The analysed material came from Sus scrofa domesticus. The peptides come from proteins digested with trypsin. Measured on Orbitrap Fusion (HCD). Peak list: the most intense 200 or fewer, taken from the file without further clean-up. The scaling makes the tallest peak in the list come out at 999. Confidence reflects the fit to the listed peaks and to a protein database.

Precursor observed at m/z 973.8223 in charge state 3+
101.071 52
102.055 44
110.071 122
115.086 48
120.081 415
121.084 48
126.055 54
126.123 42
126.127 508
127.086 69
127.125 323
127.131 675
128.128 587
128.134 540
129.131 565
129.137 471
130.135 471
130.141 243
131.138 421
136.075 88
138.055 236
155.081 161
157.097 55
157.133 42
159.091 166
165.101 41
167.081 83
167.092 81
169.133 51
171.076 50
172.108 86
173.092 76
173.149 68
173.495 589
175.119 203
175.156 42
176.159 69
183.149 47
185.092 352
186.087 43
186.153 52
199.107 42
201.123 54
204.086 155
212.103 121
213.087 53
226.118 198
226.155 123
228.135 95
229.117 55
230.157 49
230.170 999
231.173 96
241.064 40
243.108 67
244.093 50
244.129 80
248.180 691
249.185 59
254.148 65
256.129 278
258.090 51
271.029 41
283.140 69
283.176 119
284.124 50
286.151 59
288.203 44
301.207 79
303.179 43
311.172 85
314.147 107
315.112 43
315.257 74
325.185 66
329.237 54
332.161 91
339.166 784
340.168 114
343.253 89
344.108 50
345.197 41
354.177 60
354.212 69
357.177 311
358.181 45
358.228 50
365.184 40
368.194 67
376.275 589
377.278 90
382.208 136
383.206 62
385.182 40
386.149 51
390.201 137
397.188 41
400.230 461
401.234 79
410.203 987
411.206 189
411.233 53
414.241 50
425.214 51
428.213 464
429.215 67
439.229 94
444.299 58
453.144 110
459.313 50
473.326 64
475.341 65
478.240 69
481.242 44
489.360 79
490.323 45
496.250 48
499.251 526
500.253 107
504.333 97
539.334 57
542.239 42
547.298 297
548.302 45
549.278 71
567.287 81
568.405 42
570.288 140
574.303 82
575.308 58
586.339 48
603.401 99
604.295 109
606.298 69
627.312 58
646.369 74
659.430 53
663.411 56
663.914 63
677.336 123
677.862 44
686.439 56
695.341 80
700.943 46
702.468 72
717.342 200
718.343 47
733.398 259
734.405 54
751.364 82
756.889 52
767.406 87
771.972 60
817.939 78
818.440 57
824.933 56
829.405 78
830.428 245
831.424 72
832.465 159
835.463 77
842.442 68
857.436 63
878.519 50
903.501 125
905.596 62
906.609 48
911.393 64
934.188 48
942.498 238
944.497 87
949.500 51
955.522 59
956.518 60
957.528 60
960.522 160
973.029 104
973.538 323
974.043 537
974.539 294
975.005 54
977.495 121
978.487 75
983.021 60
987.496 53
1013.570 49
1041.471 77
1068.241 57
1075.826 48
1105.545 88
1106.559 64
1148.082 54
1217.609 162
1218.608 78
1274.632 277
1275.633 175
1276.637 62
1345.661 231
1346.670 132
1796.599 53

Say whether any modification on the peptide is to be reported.
Yes, the following: acetylation on the N-terminus and carbamidomethylation on C25.

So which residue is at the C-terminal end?
That is arginine (R).

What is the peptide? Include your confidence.
1. (ac)-AAATAAAGPGVGGAGAAGPGVAGPC(cam)GAVSVFPGAR, near certain

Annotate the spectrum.
immonium F	120.081
immonium F+i	121.084
reporter	126.123
reporter	126.127
int GP-CO	127.086
reporter	127.125
reporter	127.131
reporter	128.128
reporter	128.134
reporter	129.131
reporter	129.137
reporter	130.135
reporter	130.141
reporter	131.138
int GP	155.081
a2	157.097
b2-H2O	167.081
int AT	173.092
y1	175.119
b2	185.092
int GGA	186.087
int GPG	212.103
int AGP	226.118
a3	228.135
int GGAG	243.108
int AAT	244.129
int PGV	254.148
b3	256.129
int PC(cam)	258.090
int AGPG	283.140
y3-NH3	286.151
y3	303.179
int GPGV	311.172
int GPC(cam)	315.112
int PGVA	325.185
b4-H2O	339.166
b4-H2O+i	340.168
b4	357.177
b4+i	358.181
int PGVGG	368.194
int PGVAG	382.208
y4-NH3	383.206
int AGPC(cam)	386.149
y4	400.230
y4+i	401.234
b5-H2O	410.203
b5-H2O+i	411.206
b5	428.213
b5+i	429.215
int PGVGGA	439.229
b6-H2O	481.242
b6	499.251
b6+i	500.253
y5	547.298
y5+i	548.302
b7	570.288
b8	627.312
y6	646.369
y7	733.398
y7+i	734.405
y8	832.465
y9	903.501
y10	960.522
y12	1217.609
y12+i	1218.608
y13	1274.632
y13+i	1275.633
y13+2i	1276.637
y14	1345.661
y14+i	1346.670

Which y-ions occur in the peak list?
y1, y3, y4, y5, y6, y7, y8, y9, y10, y12, y13 and y14.

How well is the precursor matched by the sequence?
The calculated m/z equals 973.8225; accordingly, the error equals -0.2 ppm.